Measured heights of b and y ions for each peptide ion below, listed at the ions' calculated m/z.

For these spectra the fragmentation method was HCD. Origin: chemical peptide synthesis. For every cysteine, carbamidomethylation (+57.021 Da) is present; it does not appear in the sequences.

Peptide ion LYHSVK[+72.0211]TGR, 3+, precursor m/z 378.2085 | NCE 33
175.1190[33%] y1
232.1404[20%] y2
333.1881[61%] y3
414.2136[17%] b3
428.7354[29%] y7^2
501.2456[9%] b4
533.3042[29%] y4
632.3726[23%] y5
719.4046[100%] y6

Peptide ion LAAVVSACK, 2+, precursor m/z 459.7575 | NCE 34
147.1128[38%] y1
185.1284[100%] b2
256.1656[47%] b3
282.6441[1%] y5^2
307.1435[70%] y2
355.2340[4%] b4
378.1806[35%] y3
465.2126[84%] y4
564.2810[83%] y5
663.3494[31%] y6
734.3865[75%] y7
805.4236[37%] y8

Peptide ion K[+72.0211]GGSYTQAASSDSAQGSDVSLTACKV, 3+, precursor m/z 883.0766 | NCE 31
118.0863[2%] y1
246.1812[89%] y2
258.1448[26%] b2
289.6520[10%] y5^2
315.1663[16%] b3
333.6583[16%] b6^2
397.6876[32%] b7^2
402.1983[18%] b4
433.2061[100%] b8^2
468.7247[30%] b9^2
477.2490[1%] y4
512.2407[30%] b10^2
565.2617[31%] b5
656.7862[7%] b13^2
666.3093[27%] b6
769.3618[1%] y15^2
784.8448[24%] b16^2
794.3679[79%] b7
865.4050[84%] b8
891.9124[4%] y18^2
936.4421[50%] b9
1023.4742[26%] b10
1035.4666[1%] b21^2
1041.9840[2%] y21^2
1079.5402[4%] y10
1136.5616[51%] y11
1225.5331[10%] b12
1312.5652[5%] b13
1383.6023[7%] b14
1511.6609[1%] b15
1537.7163[2%] y15
1568.6824[4%] b16

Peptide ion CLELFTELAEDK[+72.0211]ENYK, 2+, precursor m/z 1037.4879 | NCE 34
147.1128[35%] y1
310.1761[38%] y2
424.2191[100%] y3
553.2617[53%] y4
753.3777[95%] y5
868.4047[77%] y6
997.4473[72%] y7
1068.4844[91%] y8
1181.5685[89%] y9
1310.6111[28%] y10
1411.6587[55%] y11
1558.7272[48%] y12

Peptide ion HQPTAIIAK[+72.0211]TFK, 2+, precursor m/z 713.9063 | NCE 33
147.1128[5%] y1
266.1248[77%] b2
294.1812[5%] y2
381.2189[1%] b7^2
395.2289[6%] y3
464.2252[1%] b4
535.2623[1%] b5
581.3475[1%] y10^2
595.3450[11%] y4
648.3464[2%] b6
666.3821[15%] y5
761.4304[3%] b7
779.4662[14%] y6
832.4676[3%] b8
892.5502[6%] y7
963.5873[5%] y8
1032.5836[1%] b9
1064.6350[5%] y9
1133.6313[2%] b10
1161.6877[100%] y10
1289.7463[3%] y11

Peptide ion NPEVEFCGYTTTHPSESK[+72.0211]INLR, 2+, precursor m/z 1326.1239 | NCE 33
175.1190[28%] y1
212.1030[42%] b2
288.2030[7%] y2
341.1456[42%] b3
402.2459[11%] y3
440.2140[21%] b4
515.3300[10%] y4
569.2566[17%] b5
716.3250[12%] b6
802.4781[22%] y6
931.5207[6%] y7
1018.5527[7%] y8
1115.6055[100%] y9
1252.6644[25%] y10
1353.7122[15%] y11
1454.7598[10%] y12
1555.8075[13%] y13
1718.8708[5%] y14
1775.8922[9%] y15